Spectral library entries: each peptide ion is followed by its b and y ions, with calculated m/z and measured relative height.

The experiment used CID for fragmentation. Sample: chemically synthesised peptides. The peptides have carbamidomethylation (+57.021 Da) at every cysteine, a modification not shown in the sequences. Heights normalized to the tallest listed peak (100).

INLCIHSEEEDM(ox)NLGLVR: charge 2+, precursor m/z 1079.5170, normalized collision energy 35
444.293|14 "y4"
501.249|10 "b4"
557.377|10 "y5"
614.333|10 "b5"
671.420|10 "y6"
751.392|48 "b6"
772.854|14 "y13^2"
818.455|52 "y7"
829.396|10 "y14^2"
838.424|24 "b7"
909.411|33 "y15^2"
933.482|38 "y8"
965.953|48 "y16^2"
967.467|24 "b8"
1022.975|19 "y17^2"
1062.525|57 "y9"
1096.509|19 "b9"
1191.567|38 "y10"
1225.552|24 "b10"
1320.610|33 "y11"
1340.579|57 "b11"
1407.642|100 "y12"
1487.614|10 "b12"
1544.701|81 "y13"
1657.785|19 "y14"
1714.741|14 "b14"
1983.915|14 "b17"

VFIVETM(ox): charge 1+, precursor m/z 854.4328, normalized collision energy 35
247.144|8 "b2"
267.101|27 "y2"
360.228|67 "b3"
396.144|40 "y3"
459.297|42 "b4"
495.212|78 "y4"
588.339|100 "b5"
608.296|37 "y5"
689.387|95 "b6"
755.364|4 "y6"

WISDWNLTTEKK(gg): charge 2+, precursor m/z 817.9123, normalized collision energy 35
261.156|13 "y1"
300.171|13 "b2"
387.203|7 "b3"
389.251|20 "y2"
474.261|1 "y7^2"
502.230|13 "b4"
518.293|12 "y3"
567.301|6 "y8^2"
619.341|37 "y4"
624.815|1 "y9^2"
668.331|51 "y10^2"
687.838|3 "b11^2"
688.309|12 "b5"
720.389|71 "y5"
724.873|9 "y11^2"
802.352|9 "b6"
833.473|26 "y6"
915.436|16 "b7"
947.516|46 "y7"
1016.484|6 "b8"
1117.531|3 "b9"
1133.595|34 "y8"
1246.574|7 "b10"
1248.622|16 "y9"
1335.654|100 "y10"
1374.669|11 "b11"
1448.738|3 "y11"

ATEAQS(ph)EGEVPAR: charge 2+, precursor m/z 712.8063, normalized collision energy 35
302.135|1 "b3"
343.209|100 "y3"
373.172|4 "b4"
442.277|26 "y4"
501.230|6 "b5"
526.724|1 "y9^2"
562.243|2 "y10^2"
571.320|3 "y5"
626.764|5 "y11^2"
628.341|12 "y6"
668.229|3 "b6"
677.288|2 "y12^2"
757.384|7 "y7"
797.271|2 "b7"
924.382|9 "y8"
983.335|7 "b9"
1052.441|2 "y9"
1082.404|36 "b10"
1123.478|5 "y10"
1250.494|2 "b12"

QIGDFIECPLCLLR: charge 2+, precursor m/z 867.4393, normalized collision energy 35
288.203|6 "y2"
401.287|8 "y3"
414.198|4 "b4"
561.267|25 "b5"
660.844|4 "y10^2"
674.351|13 "b6"
746.868|4 "y12^2"
771.455|70 "y6"
803.393|21 "b7"
931.485|94 "y7"
963.424|9 "b8"
1060.477|100 "b9"
1173.612|36 "y9"
1320.680|13 "y10"
1333.592|4 "b11"
1435.707|4 "y11"
1446.676|4 "b12"
1492.729|21 "y12"
1559.760|6 "b13"

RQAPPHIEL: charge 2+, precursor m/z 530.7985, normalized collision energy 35
227.132|2 "b4^2"
261.145|3 "y2"
275.658|2 "b5^2"
344.188|66 "b6^2"
356.204|8 "b3"
374.229|3 "y3"
400.730|40 "b7^2"
452.748|2 "y8^2"
453.257|5 "b4"
465.251|100 "b8^2"
550.310|2 "b5"
608.340|2 "y5"
687.369|21 "b6"
705.393|6 "y6"
776.430|2 "y7"
800.453|7 "b7"

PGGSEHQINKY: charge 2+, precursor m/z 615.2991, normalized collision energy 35
182.081|4 "y1"
212.103|4 "b3"
310.176|9 "y2"
333.184|4 "y5^2"
401.714|3 "y6^2"
403.693|6 "b8^2"
424.219|25 "y3"
428.178|3 "b5"
460.715|13 "b9^2"
466.235|4 "y7^2"
524.762|100 "b10^2"
537.303|24 "y4"
538.262|43 "y9^2"
565.237|22 "b6"
566.773|29 "y10^2"
665.362|9 "y5"
693.295|19 "b7"
802.421|15 "y6"
806.379|40 "b8"
920.422|21 "b9"
931.463|6 "y7"
1048.517|6 "b10"
1075.517|3 "y9"
1132.538|1 "y10"

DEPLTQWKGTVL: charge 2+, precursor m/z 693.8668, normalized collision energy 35
231.170|2 "y2"
245.077|2 "b2"
342.130|1 "b3"
455.214|3 "b4"
517.334|5 "y5"
528.261|2 "b9^2"
556.261|4 "b5"
571.832|100 "y10^2"
578.785|3 "b10^2"
628.320|35 "b11^2"
636.353|4 "y11^2"
684.320|10 "b6"
703.414|8 "y6"
831.472|8 "y7"
870.399|5 "b7"
932.520|10 "y8"
998.494|2 "b8"
1045.604|2 "y9"
1142.657|5 "y10"
1156.563|8 "b10"
1255.632|1 "b11"

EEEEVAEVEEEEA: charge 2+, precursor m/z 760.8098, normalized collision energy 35
259.092|3 "b2"
348.140|3 "y3"
388.135|4 "b3"
477.183|8 "y4"
517.178|17 "b4"
606.225|74 "y5"
616.246|54 "b5"
687.283|47 "b6"
705.294|81 "y6"
816.326|91 "b7"
834.336|41 "y7"
905.373|52 "y8"
915.394|100 "b8"
1004.442|10 "y9"
1044.437|22 "b9"
1133.484|5 "y10"
1173.479|7 "b10"
1302.522|9 "b11"

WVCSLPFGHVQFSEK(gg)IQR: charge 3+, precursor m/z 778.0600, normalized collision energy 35
286.155|10 "b2"
303.178|3 "y2"
394.225|2 "y5^2"
416.262|4 "y3"
437.741|2 "y6^2"
446.186|10 "b3"
511.275|2 "y7^2"
533.218|2 "b4"
542.755|3 "b9^2"
575.304|3 "y8^2"
592.289|3 "b10^2"
624.838|3 "y9^2"
646.302|14 "b5"
656.319|5 "b11^2"
658.399|5 "y4"
693.368|6 "y10^2"
721.879|9 "y11^2"
729.853|5 "b12^2"
743.354|4 "b6"
787.442|4 "y5"
795.413|6 "y12^2"
837.890|2 "b14^2"
843.939|100 "y13^2"
874.474|9 "y6"
890.423|2 "b7"
900.481|24 "y14^2"
943.997|33 "y15^2"
947.444|1 "b8"
958.959|4 "b15^2"
1015.501|15 "b16^2"
1021.543|8 "y7"
1024.013|89 "y16^2"
1073.547|13 "y17^2"
1079.531|4 "b17^2"
1084.503|2 "b9"
1149.601|6 "y8"
1183.572|1 "b10"
1248.670|2 "y9"

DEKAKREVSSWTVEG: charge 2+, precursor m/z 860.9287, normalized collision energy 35
373.172|2 "b3"
429.227|4 "b7^2"
444.209|8 "b4"
522.278|4 "b9^2"
565.794|4 "b10^2"
572.304|8 "b5"
575.280|4 "y10^2"
591.277|6 "y5"
639.328|12 "y11^2"
658.833|20 "b11^2"
674.846|8 "y12^2"
678.309|6 "y6"
709.357|31 "b12^2"
728.405|12 "b6"
738.894|24 "y13^2"
758.891|69 "b13^2"
765.341|16 "y7"
803.415|49 "y14^2"
823.413|100 "b14^2"
956.516|20 "b8"
1043.548|4 "b9"
1130.580|6 "b10"
1149.553|6 "y10"
1277.648|2 "y11"
1316.659|10 "b11"
1348.686|6 "y12"

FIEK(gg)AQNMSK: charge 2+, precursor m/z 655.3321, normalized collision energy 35
234.145|21 "y2"
261.160|26 "b2"
365.185|19 "y3"
390.202|14 "b3"
460.735|10 "y7^2"
479.228|57 "y4"
525.256|69 "y8^2"
582.279|27 "b9^2"
607.287|51 "y5"
632.340|48 "b4"
678.324|100 "y6"
703.377|33 "b5"
831.436|28 "b6"
920.462|66 "y7"
945.479|16 "b7"
1049.504|77 "y8"
1076.519|24 "b8"
1162.589|2 "y9"
1163.551|14 "b9"